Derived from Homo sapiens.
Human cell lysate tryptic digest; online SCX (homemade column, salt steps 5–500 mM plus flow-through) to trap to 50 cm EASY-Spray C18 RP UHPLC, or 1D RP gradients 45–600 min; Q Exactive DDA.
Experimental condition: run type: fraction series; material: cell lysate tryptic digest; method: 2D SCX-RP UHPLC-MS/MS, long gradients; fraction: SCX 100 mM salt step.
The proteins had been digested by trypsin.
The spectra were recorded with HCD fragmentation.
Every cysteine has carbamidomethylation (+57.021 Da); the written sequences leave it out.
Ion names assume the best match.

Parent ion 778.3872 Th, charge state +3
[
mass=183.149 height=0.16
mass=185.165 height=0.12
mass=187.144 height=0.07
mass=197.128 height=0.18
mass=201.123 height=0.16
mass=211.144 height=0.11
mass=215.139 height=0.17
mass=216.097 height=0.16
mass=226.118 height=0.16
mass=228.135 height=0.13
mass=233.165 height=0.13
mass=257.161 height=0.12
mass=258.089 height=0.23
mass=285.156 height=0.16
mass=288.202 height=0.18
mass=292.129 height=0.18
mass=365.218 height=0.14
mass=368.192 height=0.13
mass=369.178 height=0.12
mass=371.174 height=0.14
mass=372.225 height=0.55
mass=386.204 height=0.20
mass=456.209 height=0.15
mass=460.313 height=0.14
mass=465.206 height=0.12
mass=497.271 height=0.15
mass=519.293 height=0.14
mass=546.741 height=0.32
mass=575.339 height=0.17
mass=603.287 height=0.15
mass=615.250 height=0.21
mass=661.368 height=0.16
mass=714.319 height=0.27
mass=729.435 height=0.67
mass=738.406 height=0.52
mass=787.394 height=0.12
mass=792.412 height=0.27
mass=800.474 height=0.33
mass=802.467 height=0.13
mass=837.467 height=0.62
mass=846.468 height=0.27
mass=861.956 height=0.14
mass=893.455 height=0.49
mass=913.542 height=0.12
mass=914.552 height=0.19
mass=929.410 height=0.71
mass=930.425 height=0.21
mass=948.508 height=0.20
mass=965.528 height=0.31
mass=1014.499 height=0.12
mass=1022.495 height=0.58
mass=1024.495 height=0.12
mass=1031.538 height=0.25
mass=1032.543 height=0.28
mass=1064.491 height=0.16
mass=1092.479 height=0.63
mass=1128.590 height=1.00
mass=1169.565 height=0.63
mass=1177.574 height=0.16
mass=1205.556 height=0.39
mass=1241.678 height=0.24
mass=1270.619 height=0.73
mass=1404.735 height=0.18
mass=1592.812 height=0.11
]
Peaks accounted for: y3++ (187.144), b8-H2O++ (456.209), y4+ (460.313), b8++ (465.206), b9++ (546.741), y5+ (575.339), b10++ (603.287), y6+ (738.406), y7+ (837.467), b8+ (929.410), y8-NH3+ (948.508), y8+ (965.528), b9+ (1092.479), y9+ (1128.590), b10+ (1205.556), y10+ (1241.678), y11+ (1404.735)
Candidate sequences:
- CRAPEVSQ(+0.98)YIYQVYDSILK: 99%
PTMs: deamidation on Q8
Error: -0.5 ppm
Matched intensity: 36%
Bonds covered: 9 of 18
Source protein: AP-2 complex subunit beta (AP2B1, P63010)
Species: Homo sapiens
Stretches of unproven order: C1-Q8, I17-K19